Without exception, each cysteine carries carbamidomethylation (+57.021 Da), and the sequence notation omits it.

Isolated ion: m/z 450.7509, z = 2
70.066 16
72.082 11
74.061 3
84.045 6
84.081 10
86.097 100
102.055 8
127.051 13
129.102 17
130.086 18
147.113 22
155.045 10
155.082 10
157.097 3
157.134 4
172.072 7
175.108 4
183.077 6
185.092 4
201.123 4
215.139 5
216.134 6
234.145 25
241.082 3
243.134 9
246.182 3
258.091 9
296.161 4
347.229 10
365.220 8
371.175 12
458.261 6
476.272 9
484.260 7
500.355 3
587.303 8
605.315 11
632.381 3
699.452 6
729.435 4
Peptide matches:
1. GNPCILVK [very high, 99%]
Share of listed intensity explained: 60%
Bonds covered: 4 of 7
From protein: Sodium/potassium-transporting ATPase subunit beta-3 (FGF2, A0ABI7XL41)
Residues: 318-325
Residues the ladder does not order: G1-N2, C4-L6
Ions assigned:
imm(L/I): 86.097
y1+: 147.113
y1-NH3+: 130.086
y1-H2O+: 129.102
imm(P): 70.066
int(PCI): 371.175
imm(V): 72.082
imm(K-NH3): 84.081
b2-NH3+: 155.045
int(PC): 258.091
y6++: 365.220
b2+: 172.072
int(PCIL): 484.260
y6+: 729.435
y5+: 632.381
y2+: 246.182

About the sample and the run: Sample origin: Felis catus. Digestion: trypsin. Note that the data were acquired on Q Exactive HF with HCD fragmentation.